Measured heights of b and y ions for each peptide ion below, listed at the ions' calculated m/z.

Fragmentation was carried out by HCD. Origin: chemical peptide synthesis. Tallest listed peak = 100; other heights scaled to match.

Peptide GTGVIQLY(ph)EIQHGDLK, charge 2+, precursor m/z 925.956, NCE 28
-----
• 147.1128 ... 14 <y1>
• 159.0764 ... 3 <b2>
• 216.0979 ... 5 <b3>
• 260.1969 ... 53 <y2>
• 315.1663 ... 74 <b4>
• 375.2238 ... 3 <y3>
• 428.2504 ... 26 <b5>
• 432.2453 ... 32 <y4>
• 556.3090 ... 15 <b6>
• 569.3042 ... 50 <y5>
• 648.3052 ... 4 <y10 2+>
• 669.3930 ... 14 <b7>
• 697.3628 ... 24 <y6>
• 712.3345 ... 28 <y11 2+>
• 768.8765 ... 93 <y12 2+>
• 796.3613 ... 13 <b14 2+>
• 810.4468 ... 20 <y7>
• 818.4108 ... 11 <y13 2+>
• 846.9214 ... 27 <y14 2+>
• 897.4453 ... 9 <y15 2+>
• 912.4227 ... 9 <b8>
• 939.4894 ... 30 <y8>
• 1041.4652 ... 4 <b9>
• 1154.5493 ... 8 <b10>
• 1182.5190 ... 100 <y9>
• 1295.6031 ... 91 <y10>
• 1419.6667 ... 9 <b12>
• 1423.6617 ... 19 <y11>
• 1536.7457 ... 36 <y12>
• 1591.7152 ... 22 <b14>
-----

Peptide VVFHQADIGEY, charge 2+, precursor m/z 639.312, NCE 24
-----
• 182.0812 ... 90 <y1>
• 199.1441 ... 8 <b2>
• 311.1237 ... 10 <y2>
• 368.1452 ... 25 <y3>
• 455.7427 ... 8 <b8 2+>
• 481.2293 ... 10 <y4>
• 483.2714 ... 2 <b4>
• 484.2534 ... 13 <b9 2+>
• 548.7747 ... 45 <b10 2+>
• 596.2562 ... 3 <y5>
• 611.3300 ... 5 <b5>
• 682.3671 ... 12 <b6>
• 797.3940 ... 39 <b7>
• 910.4781 ... 93 <b8>
• 967.4996 ... 56 <b9>
• 1079.4792 ... 13 <y9>
• 1096.5422 ... 100 <b10>
-----

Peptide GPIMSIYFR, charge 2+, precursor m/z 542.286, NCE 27
-----
• 155.0815 ... 62 <b2>
• 175.1190 ... 4 <y1>
• 268.1656 ... 41 <b3>
• 322.1874 ... 5 <y2>
• 399.2061 ... 7 <b4>
• 485.2507 ... 17 <y3>
• 486.2381 ... 5 <b5>
• 513.7757 ... 9 <y8 2+>
• 598.3348 ... 18 <y4>
• 685.3668 ... 84 <y5>
• 816.4073 ... 100 <y6>
• 929.4913 ... 28 <y7>
-----

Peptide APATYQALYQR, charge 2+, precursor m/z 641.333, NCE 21
-----
• 169.0972 ... 22 <b2>
• 175.1190 ... 9 <y1>
• 240.1343 ... 23 <b3>
• 303.1775 ... 11 <y2>
• 341.1819 ... 23 <b4>
• 466.2408 ... 32 <y3>
• 471.2456 ... 3 <y7 2+>
• 504.2453 ... 15 <b5>
• 521.7695 ... 2 <y8 2+>
• 557.2880 ... 9 <y9 2+>
• 579.3250 ... 19 <y4>
• 605.8144 ... 100 <y10 2+>
• 650.3621 ... 35 <y5>
• 703.3409 ... 10 <b7>
• 778.4206 ... 34 <y6>
• 816.4250 ... 13 <b8>
• 941.4839 ... 27 <y7>
• 979.4883 ... 4 <b9>
• 1042.5316 ... 25 <y8>
• 1107.5470 ... 3 <b10>
• 1113.5687 ... 24 <y9>
-----

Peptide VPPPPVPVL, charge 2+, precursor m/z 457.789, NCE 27
-----
• 132.1019 ... 33 <y1>
• 197.1284 ... 21 <b2>
• 231.1703 ... 9 <y2>
• 294.1812 ... 7 <b3>
• 328.2231 ... 18 <y3>
• 391.2340 ... 18 <b4>
• 488.2867 ... 16 <b5>
• 587.3552 ... 100 <b6>
• 684.4079 ... 7 <b7>
• 718.4498 ... 6 <y7>
• 783.4763 ... 25 <b8>
-----

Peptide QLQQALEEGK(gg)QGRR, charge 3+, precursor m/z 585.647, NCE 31
-----
• 175.1190 ... 6 <y1>
• 242.1499 ... 13 <b2>
• 370.2085 ... 7 <b3>
• 408.2334 ... 13 <y6 2+>
• 472.7547 ... 19 <y7 2+>
• 537.2759 ... 34 <y8 2+>
• 593.8180 ... 56 <y9 2+>
• 620.3200 ... 3 <b10 2+>
• 629.3365 ... 86 <y10 2+>
• 693.3658 ... 97 <y11 2+>
• 757.3951 ... 100 <y12 2+>
• 813.9371 ... 16 <y13 2+>
• 815.4595 ... 2 <y6>
-----

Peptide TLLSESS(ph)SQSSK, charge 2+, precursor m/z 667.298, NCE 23
-----
• 147.1128 ... 6 <y1>
• 215.1390 ... 87 <b2>
• 234.1448 ... 7 <y2>
• 321.1768 ... 11 <y3>
• 328.2231 ... 28 <b3>
• 415.2551 ... 6 <b4>
• 449.2354 ... 4 <y4>
• 503.6899 ... 5 <y9 2+>
• 536.2675 ... 8 <y5>
• 544.2977 ... 3 <b5>
• 560.2319 ... 100 <y10 2+>
• 616.7739 ... 4 <y11 2+>
• 790.2979 ... 20 <y7>
• 919.3405 ... 15 <y8>
• 1006.3725 ... 94 <y9>
• 1013.4187 ... 3 <b9>
• 1119.4565 ... 71 <y10>
-----

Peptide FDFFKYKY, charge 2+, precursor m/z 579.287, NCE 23
-----
• 182.0812 ... 100 <y1>
• 263.1026 ... 91 <b2>
• 310.1761 ... 26 <y2>
• 410.1711 ... 35 <b3>
• 448.2393 ... 78 <y6 2+>
• 473.2395 ... 20 <y3>
• 488.7500 ... 50 <b7 2+>
• 505.7527 ... 28 <y7 2+>
• 601.3344 ... 27 <y4>
• 685.3344 ... 13 <b5>
• 748.4028 ... 58 <y5>
• 848.3978 ... 36 <b6>
• 895.4713 ... 87 <y6>
• 976.4927 ... 43 <b7>
• 1010.4982 ... 31 <y7>
-----

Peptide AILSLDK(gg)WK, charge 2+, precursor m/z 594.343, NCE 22
-----
• 147.1128 ... 8 <y1>
• 185.1284 ... 52 <b2>
• 298.2125 ... 27 <b3>
• 333.1921 ... 8 <y2>
• 385.2445 ... 14 <b4>
• 445.7402 ... 3 <y6 2+>
• 498.3286 ... 4 <b5>
• 502.2822 ... 100 <y7 2+>
• 558.8242 ... 6 <y8 2+>
• 575.3300 ... 9 <y3>
• 613.3555 ... 4 <b6>
• 690.3569 ... 36 <y4>
• 803.4410 ... 26 <y5>
• 855.4935 ... 5 <b7>
• 890.4730 ... 85 <y6>
• 1003.5571 ... 83 <y7>
• 1041.5728 ... 9 <b8>
-----

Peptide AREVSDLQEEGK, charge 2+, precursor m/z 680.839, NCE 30
-----
• 147.1128 ... 26 <y1>
• 204.1343 ... 94 <y2>
• 228.1455 ... 7 <b2>
• 333.1768 ... 43 <y3>
• 357.1881 ... 4 <b3>
• 386.2034 ... 7 <b7 2+>
• 450.2327 ... 9 <b8 2+>
• 456.2565 ... 11 <b4>
• 462.2195 ... 30 <y4>
• 514.7540 ... 9 <b9 2+>
• 543.2885 ... 7 <b5>
• 590.2780 ... 10 <y5>
• 658.3155 ... 100 <b6>
• 703.3621 ... 43 <y6>
• 771.3995 ... 38 <b7>
• 818.3890 ... 4 <y7>
• 899.4581 ... 56 <b8>
• 905.4211 ... 14 <y8>
• 1004.4895 ... 9 <y9>
• 1028.5007 ... 69 <b9>
• 1133.5321 ... 12 <y10>
• 1157.5433 ... 89 <b10>
• 1214.5648 ... 32 <b11>
-----

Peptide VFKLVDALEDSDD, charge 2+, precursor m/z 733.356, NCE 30
-----
• 134.0448 ... 28 <y1>
• 249.0717 ... 100 <y2>
• 336.1038 ... 31 <y3>
• 375.2391 ... 16 <b3>
• 387.2314 ... 8 <b7 2+>
• 451.1307 ... 20 <y4>
• 488.3231 ... 31 <b4>
• 580.1733 ... 18 <y5>
• 587.3915 ... 74 <b5>
• 693.2574 ... 12 <y6>
• 702.4185 ... 33 <b6>
• 773.4556 ... 49 <b7>
• 879.3214 ... 4 <y8>
• 886.5397 ... 63 <b8>
• 1015.5823 ... 33 <b9>
• 1130.6093 ... 31 <b10>
• 1217.6412 ... 13 <b11>
• 1332.6682 ... 5 <b12>
-----

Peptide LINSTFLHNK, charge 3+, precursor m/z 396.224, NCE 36
-----
• 147.1128 ... 10 <y1>
• 199.6110 ... 1 <y3 2+>
• 227.1754 ... 12 <b2>
• 256.1530 ... 1 <y4 2+>
• 261.1557 ... 62 <y2>
• 329.6872 ... 4 <y5 2+>
• 341.2183 ... 2 <b3>
• 380.2110 ... 19 <y6 2+>
• 398.2146 ... 100 <y3>
• 423.7271 ... 2 <y7 2+>
• 511.2987 ... 31 <y4>
• 658.3671 ... 23 <y5>
• 759.4148 ... 12 <y6>
• 846.4468 ... 9 <y7>
• 960.4897 ... 3 <y8>
-----

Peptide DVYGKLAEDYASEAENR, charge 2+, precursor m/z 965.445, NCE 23
-----
• 676.3665 ... 50 <b6>
• 776.8655 ... 50 <y14 2+>
• 858.3972 ... 100 <y15 2+>
• 1183.4862 ... 50 <y10>
• 1254.5233 ... 100 <y11>
• 1367.6074 ... 100 <y12>
-----

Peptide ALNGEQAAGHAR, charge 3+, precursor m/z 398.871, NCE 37
-----
• 175.1190 ... 37 <y1>
• 185.1284 ... 21 <b2>
• 192.1111 ... 9 <y3 2+>
• 220.6219 ... 9 <y4 2+>
• 246.1561 ... 28 <y2>
• 256.1404 ... 12 <y5 2+>
• 291.6590 ... 6 <y6 2+>
• 355.6883 ... 1 <y7 2+>
• 383.2150 ... 19 <y3>
• 420.2096 ... 5 <y8 2+>
• 440.2365 ... 73 <y4>
• 448.7203 ... 1 <y9 2+>
• 511.2736 ... 100 <y5>
• 582.3107 ... 97 <y6>
• 710.3693 ... 49 <y7>
• 839.4119 ... 10 <y8>
• 896.4333 ... 7 <y9>
-----